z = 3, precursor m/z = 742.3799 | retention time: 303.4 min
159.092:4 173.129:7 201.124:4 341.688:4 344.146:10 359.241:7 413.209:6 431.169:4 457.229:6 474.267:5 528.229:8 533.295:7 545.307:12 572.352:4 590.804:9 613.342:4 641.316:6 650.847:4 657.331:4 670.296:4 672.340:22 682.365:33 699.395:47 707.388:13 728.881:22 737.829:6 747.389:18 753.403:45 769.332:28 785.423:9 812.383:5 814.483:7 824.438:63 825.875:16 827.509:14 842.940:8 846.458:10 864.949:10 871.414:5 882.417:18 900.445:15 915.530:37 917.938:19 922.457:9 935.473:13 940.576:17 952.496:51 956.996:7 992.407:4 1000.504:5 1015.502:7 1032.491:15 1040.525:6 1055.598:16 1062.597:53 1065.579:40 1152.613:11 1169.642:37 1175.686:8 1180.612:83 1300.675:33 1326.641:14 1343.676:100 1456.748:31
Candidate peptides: {"GAPSLDDLLYDLQAAHADALR": 0.99}
Mods: none
Mass error: +2.5 ppm
Share of listed intensity explained: 57%
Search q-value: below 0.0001
Measured neutral mass: 2224.118 Da
Fragment annotation: internal-SL-CO (173.129); internal-SL (201.124); y6++ (341.688); internal-LDD (344.146); y3 (359.241); internal-LDDL (457.229); y4 (474.267); internal-PSLDD (528.229); y10++ (533.295); y5 (545.307); y11++ (590.804); internal-PSLDDL (641.316); y12++ (672.340); y6 (682.365); y13++ (728.881); y7 (753.403); y14++ (785.423); y8 (824.438); y15++ (842.940); y16++ (900.445); y9-NH3 (935.473); y9 (952.496); y17++ (956.996); y18++ (1000.504); y19-NH3++ (1040.525); y10 (1065.579); y11 (1180.612); y12-NH3 (1326.641); y12 (1343.676); y13 (1456.748)

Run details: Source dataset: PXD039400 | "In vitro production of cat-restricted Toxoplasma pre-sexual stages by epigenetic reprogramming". The study covers Homo sapiens and Toxoplasma gondii RH. Sample conditions: strain: RH AP2XII-1 mAID / AP2XI-2 mAID; material: infected human foreskin fibroblast cells; genotype: AP2XII-1 and AP2XI-2 conditional double knockdown (auxin-inducible degron); treatment: indole-3-acetic acid (AP2 depletion); time: 48 h; medium: DMEM with 10% fetal bovine serum. Digestion enzyme: trypsin. Acquisition was done on Q Exactive HF.